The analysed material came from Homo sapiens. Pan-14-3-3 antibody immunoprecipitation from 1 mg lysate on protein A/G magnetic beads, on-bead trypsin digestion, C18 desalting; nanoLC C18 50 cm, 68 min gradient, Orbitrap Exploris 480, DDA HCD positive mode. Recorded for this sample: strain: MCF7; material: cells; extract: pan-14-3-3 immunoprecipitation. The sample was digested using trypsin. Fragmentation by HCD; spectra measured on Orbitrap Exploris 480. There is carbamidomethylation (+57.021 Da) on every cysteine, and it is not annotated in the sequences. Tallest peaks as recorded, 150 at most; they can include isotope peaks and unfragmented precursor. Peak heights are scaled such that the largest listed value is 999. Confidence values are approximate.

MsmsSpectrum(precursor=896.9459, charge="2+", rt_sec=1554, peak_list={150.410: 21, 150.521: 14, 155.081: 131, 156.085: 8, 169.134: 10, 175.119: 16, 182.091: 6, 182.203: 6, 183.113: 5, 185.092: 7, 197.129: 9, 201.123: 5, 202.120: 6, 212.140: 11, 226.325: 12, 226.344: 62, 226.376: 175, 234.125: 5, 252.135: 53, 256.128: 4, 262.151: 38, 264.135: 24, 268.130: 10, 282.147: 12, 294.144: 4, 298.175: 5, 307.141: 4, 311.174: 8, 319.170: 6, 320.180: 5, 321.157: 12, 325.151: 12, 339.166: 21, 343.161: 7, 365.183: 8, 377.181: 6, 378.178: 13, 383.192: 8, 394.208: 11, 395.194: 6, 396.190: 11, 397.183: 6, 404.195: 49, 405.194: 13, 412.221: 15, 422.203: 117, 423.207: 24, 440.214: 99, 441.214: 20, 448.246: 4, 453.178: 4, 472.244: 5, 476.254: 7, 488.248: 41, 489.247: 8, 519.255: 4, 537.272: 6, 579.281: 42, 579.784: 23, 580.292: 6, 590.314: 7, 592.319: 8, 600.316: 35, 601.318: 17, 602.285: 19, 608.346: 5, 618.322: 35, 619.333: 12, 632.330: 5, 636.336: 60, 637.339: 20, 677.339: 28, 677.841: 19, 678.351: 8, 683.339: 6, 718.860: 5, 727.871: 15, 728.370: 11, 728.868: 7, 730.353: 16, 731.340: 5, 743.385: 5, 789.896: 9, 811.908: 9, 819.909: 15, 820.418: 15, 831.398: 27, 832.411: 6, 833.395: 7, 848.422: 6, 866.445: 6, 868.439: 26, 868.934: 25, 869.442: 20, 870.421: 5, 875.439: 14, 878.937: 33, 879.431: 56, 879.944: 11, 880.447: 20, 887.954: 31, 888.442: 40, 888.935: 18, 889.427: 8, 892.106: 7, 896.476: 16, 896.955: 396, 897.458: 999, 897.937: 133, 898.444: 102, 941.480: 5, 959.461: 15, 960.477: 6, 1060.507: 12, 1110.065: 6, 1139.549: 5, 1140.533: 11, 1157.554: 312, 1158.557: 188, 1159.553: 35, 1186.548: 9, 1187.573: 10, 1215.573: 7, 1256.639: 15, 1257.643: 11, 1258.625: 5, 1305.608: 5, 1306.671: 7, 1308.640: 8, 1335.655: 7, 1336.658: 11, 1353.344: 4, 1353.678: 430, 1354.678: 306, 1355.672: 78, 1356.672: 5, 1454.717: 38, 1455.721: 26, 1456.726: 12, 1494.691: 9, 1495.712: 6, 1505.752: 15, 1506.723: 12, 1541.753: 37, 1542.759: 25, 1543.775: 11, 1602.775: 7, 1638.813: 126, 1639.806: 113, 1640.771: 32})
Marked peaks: 175.119 [y1 +R]; 262.151 [y2 +S]; 488.248 [y4 +PE]; 602.285 [y5 +N]; 730.353 [y6 +Q]; 831.398 [y7 +T]; 959.461 [y8 +Q]; 1060.507 [y9 +T]; 1157.554 [y10 +P]; 579.281 [y10++]; 1256.639 [y11 +V]; 1353.678 [y12 +P]; 677.339 [y12++]; 1454.717 [y13 +T]; 727.871 [y13++]; 1541.753 [y14 +S]; 1638.813 [y15 +P]; 819.909 [y15++]; 868.439 [y16++ +P]; 155.081 [b2 +GP]; 252.135 [b3 +P]; 339.166 [b4 +S]; 440.214 [b5 +T]; 537.272 [b6 +P]; 636.336 [b7 +V]; 1139.549 [y10-H2O]; 1140.533 [y10-NH3]; 1335.655 [y12-H2O]; 1336.658 [y12-NH3]; 718.860 [y13-H2O++]; 234.125 [b3-H2O]; 321.157 [b4-H2O]; 422.203 [b5-H2O]; 519.255 [b6-H2O]; 618.322 [b7-H2O]; 311.174 [a4]; 412.221 [a5]; 887.954 [precursor-H2O++]; 888.442 [precursor-NH3++]; 169.134 [PV-CO internal]; 185.092 [PS internal]; 197.129 [PV internal]; 264.135 [PPS-H2O internal]; 282.147 [PPS internal]; 298.175 [TPV internal]; 383.192 [PPST internal]; 441.214 [TQNP internal]; 156.085 [b2 isotope]; 423.207 [b5-H2O isotope]; 489.247 [y4 isotope]; 579.784 [y10++ isotope]; 637.339 [b7 isotope]; 677.841 [y12++ isotope]; 728.370 [y13++ isotope]; 728.868 [y13++ 2nd isotope]; 868.934 [y16++ isotope]; 869.442 [y16++ 2nd isotope]; 1158.557 [y10 isotope]; 1159.553 [y10 2nd isotope]; 1257.643 [y11 isotope]; 1354.678 [y12 isotope]; 1355.672 [y12 2nd isotope]; 1356.672 [y12 3rd isotope]; 1455.721 [y13 isotope]; 1456.726 [y13 2nd isotope]; 1542.759 [y14 isotope]; 1543.775 [y14 2nd isotope]; 1639.806 [y15 isotope]
Top candidate: GPPSTPVPTQTQNPESR
P(correct): 99%
Precursor error: +1.2 ppm
Matched intensity: 53%
Cleavages seen: 15 of 16
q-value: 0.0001
Protein's organism: Homo sapiens